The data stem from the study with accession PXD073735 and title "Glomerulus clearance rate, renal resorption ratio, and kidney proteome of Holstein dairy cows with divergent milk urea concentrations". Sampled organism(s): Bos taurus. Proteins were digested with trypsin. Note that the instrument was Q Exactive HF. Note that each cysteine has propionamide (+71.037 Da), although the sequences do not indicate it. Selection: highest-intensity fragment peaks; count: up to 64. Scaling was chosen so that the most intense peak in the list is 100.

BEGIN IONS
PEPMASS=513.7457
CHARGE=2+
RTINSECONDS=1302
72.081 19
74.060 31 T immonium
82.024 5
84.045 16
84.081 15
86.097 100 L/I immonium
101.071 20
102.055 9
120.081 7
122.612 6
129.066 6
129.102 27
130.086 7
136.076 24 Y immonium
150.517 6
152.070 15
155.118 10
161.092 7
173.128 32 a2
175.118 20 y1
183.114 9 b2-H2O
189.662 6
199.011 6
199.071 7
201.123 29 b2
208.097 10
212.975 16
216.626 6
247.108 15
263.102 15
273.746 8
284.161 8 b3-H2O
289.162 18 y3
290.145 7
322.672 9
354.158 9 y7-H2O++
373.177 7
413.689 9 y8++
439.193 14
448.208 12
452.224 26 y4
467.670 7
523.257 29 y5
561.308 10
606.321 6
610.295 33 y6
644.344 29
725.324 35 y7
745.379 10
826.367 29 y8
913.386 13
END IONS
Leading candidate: LSTN(+0.98)SAYGGR
Assignment confidence: 99%
Modifications: deamidation on N4 | Theoretical neutral mass: 1025.4778 Da | Backbone bonds with an ion: 7 of 9 | Protein's organism: Bos taurus | Measured neutral mass: 1025.477 Da